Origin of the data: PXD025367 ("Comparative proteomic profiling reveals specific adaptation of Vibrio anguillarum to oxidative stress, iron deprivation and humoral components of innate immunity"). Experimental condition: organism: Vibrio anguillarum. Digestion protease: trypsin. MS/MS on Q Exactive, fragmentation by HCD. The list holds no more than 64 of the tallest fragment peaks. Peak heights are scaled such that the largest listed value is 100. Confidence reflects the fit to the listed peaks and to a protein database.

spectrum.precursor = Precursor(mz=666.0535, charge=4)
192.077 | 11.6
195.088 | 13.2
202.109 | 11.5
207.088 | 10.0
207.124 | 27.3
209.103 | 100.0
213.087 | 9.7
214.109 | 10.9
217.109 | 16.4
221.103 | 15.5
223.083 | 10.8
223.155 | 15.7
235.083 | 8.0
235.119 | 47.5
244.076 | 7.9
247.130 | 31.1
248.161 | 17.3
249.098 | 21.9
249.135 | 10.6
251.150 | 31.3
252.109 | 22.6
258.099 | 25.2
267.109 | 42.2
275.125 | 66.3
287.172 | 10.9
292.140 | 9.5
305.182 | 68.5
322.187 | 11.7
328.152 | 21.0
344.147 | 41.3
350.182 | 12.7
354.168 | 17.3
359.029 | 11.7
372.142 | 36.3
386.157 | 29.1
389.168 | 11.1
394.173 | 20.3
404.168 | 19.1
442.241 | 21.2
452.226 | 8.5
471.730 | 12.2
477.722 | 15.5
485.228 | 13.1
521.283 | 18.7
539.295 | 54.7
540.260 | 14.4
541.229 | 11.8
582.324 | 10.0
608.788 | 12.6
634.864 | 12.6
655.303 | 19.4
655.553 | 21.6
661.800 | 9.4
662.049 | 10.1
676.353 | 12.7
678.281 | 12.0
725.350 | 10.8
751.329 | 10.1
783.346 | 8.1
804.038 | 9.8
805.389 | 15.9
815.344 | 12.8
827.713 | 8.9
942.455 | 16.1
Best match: (carb)-HAHLHEHEHHHHHHEHPHGTK (50%); alternatively something else (50%)
Observed mass: 2660.185 Da
Peak assignments:
192.077 | 11.6 [?]
195.088 | 13.2 [b(3)++]
202.109 | 11.5 [?]
207.088 | 10.0 [?]
207.124 | 27.3 [?]
209.103 | 100.0 [?]
213.087 | 9.7 [?]
214.109 | 10.9 [?]
217.109 | 16.4 [?]
221.103 | 15.5 [?]
223.083 | 10.8 [?]
223.155 | 15.7 [?]
235.083 | 8.0 [?]
235.119 | 47.5 [?]
244.076 | 7.9 [?]
247.130 | 31.1 [?]
248.161 | 17.3 [y(2)]
249.098 | 21.9 [?]
249.135 | 10.6 [?]
251.150 | 31.3 [?]
252.109 | 22.6 [b(2)]
258.099 | 25.2 [?]
267.109 | 42.2 [?]
275.125 | 66.3 [?]
287.172 | 10.9 [y(3)-H2O]
292.140 | 9.5 [PHG internal]
305.182 | 68.5 [y(3)]
322.187 | 11.7 [AHL internal]
328.152 | 21.0 [?]
344.147 | 41.3 [?]
350.182 | 12.7 [?]
354.168 | 17.3 [?]
359.029 | 11.7 [?]
372.142 | 36.3 [?]
386.157 | 29.1 [HEH-H2O internal]
389.168 | 11.1 [b(3)]
394.173 | 20.3 [?]
404.168 | 19.1 [HEH internal]
442.241 | 21.2 [y(4)]
452.226 | 8.5 [?]
471.730 | 12.2 [y(8)++]
477.722 | 15.5 [?]
485.228 | 13.1 [?]
521.283 | 18.7 [y(5)-H2O]
539.295 | 54.7 [y(5)]
540.260 | 14.4 [y(9)++]
541.229 | 11.8 [HEHH internal]
582.324 | 10.0 [?]
608.788 | 12.6 [y(10)++]
634.864 | 12.6 [?]
655.303 | 19.4 [?]
655.553 | 21.6 [?]
661.800 | 9.4 [precursor-NH3++++]
662.049 | 10.1 [precursor-NH3++++ isotope]
676.353 | 12.7 [y(6)]
678.281 | 12.0 [?]
725.350 | 10.8 [?]
751.329 | 10.1 [?]
783.346 | 8.1 [?]
804.038 | 9.8 [y(19)+++]
805.389 | 15.9 [y(7)]
815.344 | 12.8 [?]
827.713 | 8.9 [y(20)+++]
942.455 | 16.1 [y(8)]